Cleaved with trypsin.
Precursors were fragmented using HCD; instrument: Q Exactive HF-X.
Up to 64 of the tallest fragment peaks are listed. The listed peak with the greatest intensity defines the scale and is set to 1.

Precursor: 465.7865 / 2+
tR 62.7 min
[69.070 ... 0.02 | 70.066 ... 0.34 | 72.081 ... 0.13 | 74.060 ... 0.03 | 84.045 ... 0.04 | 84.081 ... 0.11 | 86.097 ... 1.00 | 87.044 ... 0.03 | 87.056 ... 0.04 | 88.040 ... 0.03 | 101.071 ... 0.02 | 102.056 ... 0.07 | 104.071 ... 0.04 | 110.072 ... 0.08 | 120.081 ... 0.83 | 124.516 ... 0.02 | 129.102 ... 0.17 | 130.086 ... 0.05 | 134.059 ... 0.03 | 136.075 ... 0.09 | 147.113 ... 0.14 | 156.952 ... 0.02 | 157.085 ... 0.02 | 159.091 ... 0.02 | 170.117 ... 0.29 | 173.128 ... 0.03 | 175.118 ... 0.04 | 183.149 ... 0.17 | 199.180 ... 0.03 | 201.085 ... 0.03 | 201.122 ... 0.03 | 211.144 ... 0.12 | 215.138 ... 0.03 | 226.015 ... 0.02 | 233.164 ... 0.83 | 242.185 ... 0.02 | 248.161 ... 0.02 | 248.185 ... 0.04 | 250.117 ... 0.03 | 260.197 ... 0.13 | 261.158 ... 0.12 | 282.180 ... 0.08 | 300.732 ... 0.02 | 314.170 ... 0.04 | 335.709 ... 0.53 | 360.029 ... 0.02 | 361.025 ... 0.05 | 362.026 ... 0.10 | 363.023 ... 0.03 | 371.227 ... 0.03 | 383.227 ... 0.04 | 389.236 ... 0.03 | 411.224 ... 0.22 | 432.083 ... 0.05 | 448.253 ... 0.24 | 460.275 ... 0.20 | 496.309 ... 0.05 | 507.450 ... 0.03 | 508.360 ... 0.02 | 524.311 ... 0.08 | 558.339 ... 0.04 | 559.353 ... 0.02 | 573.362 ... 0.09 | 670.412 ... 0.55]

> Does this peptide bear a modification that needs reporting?
No reportable modification.

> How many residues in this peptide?
The peptide is 8 residues long.

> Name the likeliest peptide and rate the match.
FIPLAELK
Chance of being right: 99%

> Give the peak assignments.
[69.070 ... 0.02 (n/a) | 70.066 ... 0.34 (imm. P) | 72.081 ... 0.13 (n/a) | 74.060 ... 0.03 (n/a) | 84.045 ... 0.04 (imm. E-H2O) | 84.081 ... 0.11 (imm. K-NH3) | 86.097 ... 1.00 (imm. L/I) | 87.044 ... 0.03 (n/a) | 87.056 ... 0.04 (n/a) | 88.040 ... 0.03 (n/a) | 101.071 ... 0.02 (n/a) | 102.056 ... 0.07 (imm. E) | 104.071 ... 0.04 (n/a) | 110.072 ... 0.08 (n/a) | 120.081 ... 0.83 (imm. F) | 124.516 ... 0.02 (n/a) | 129.102 ... 0.17 (y1-H2O) | 130.086 ... 0.05 (y1-NH3) | 134.059 ... 0.03 (n/a) | 136.075 ... 0.09 (n/a) | 147.113 ... 0.14 (y1) | 156.952 ... 0.02 (n/a) | 157.085 ... 0.02 (n/a) | 159.091 ... 0.02 (n/a) | 170.117 ... 0.29 (n/a) | 173.128 ... 0.03 (n/a) | 175.118 ... 0.04 (n/a) | 183.149 ... 0.17 (internal IP-CO) | 199.180 ... 0.03 (n/a) | 201.085 ... 0.03 (internal AE) | 201.122 ... 0.03 (n/a) | 211.144 ... 0.12 (internal IP) | 215.138 ... 0.03 (n/a) | 226.015 ... 0.02 (n/a) | 233.164 ... 0.83 (a2) | 242.185 ... 0.02 (y2-H2O) | 248.161 ... 0.02 (n/a) | 248.185 ... 0.04 (n/a) | 250.117 ... 0.03 (n/a) | 260.197 ... 0.13 (y2) | 261.158 ... 0.12 (b2) | 282.180 ... 0.08 (internal PLA) | 300.732 ... 0.02 (n/a) | 314.170 ... 0.04 (internal LAE) | 335.709 ... 0.53 (y6^2+) | 360.029 ... 0.02 (n/a) | 361.025 ... 0.05 (n/a) | 362.026 ... 0.10 (n/a) | 363.023 ... 0.03 (n/a) | 371.227 ... 0.03 (y3-H2O) | 383.227 ... 0.04 (n/a) | 389.236 ... 0.03 (y3) | 411.224 ... 0.22 (internal PLAE) | 432.083 ... 0.05 (n/a) | 448.253 ... 0.24 (n/a) | 460.275 ... 0.20 (y4) | 496.309 ... 0.05 (n/a) | 507.450 ... 0.03 (n/a) | 508.360 ... 0.02 (n/a) | 524.311 ... 0.08 (n/a) | 558.339 ... 0.04 (n/a) | 559.353 ... 0.02 (n/a) | 573.362 ... 0.09 (y5) | 670.412 ... 0.55 (y6)]

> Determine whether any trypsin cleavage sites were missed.
None.

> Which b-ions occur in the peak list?
b2.

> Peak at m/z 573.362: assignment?
The annotation at m/z 573.362 is y5, which stands for the last 5 residues (LAELK), charge 1+.

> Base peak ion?
The peak at m/z 86.097 belongs to imm. L/I, i.e. the immonium ion of leucine or isoleucine.